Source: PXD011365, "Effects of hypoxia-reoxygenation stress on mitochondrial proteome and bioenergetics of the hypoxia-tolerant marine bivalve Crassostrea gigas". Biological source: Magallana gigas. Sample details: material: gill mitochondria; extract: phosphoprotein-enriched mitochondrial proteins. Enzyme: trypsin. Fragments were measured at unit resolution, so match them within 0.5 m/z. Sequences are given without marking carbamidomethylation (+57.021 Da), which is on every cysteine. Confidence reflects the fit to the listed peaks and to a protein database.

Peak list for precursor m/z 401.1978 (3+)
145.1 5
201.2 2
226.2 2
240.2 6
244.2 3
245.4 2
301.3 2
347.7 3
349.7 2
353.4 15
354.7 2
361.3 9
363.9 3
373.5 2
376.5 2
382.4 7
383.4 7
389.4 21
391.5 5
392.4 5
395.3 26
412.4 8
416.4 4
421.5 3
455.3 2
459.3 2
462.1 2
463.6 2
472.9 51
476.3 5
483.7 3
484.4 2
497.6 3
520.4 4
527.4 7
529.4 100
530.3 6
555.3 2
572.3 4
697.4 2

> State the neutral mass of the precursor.
Neutral mass = 3 × (m/z − 1.00728) = 1200.572 Da.

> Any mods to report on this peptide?
No, none to report.

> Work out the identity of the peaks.
b2 at 145.1; b3-H2O at 240.2; b4-H2O or y8³⁺ at 353.4; y2 at 361.3; b7²⁺ at 363.9; precursor-H2O³⁺ at 395.3; b8-H2O²⁺ at 412.4; y6²⁺ at 416.4; b8²⁺ at 421.5; y7²⁺ at 472.9; y3 at 476.3; y8²⁺ at 529.4

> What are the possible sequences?
1) GSLLHSMDWR 99%

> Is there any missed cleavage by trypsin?
Missed cleavages: none.

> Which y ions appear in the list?
y2, y3, y6, y7 and y8.

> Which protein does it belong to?
P-type domain-containing protein (A0A8W8P450), residues 279 to 288; number of other genes with the same peptide: 1.

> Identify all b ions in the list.
b2, b7 and b8.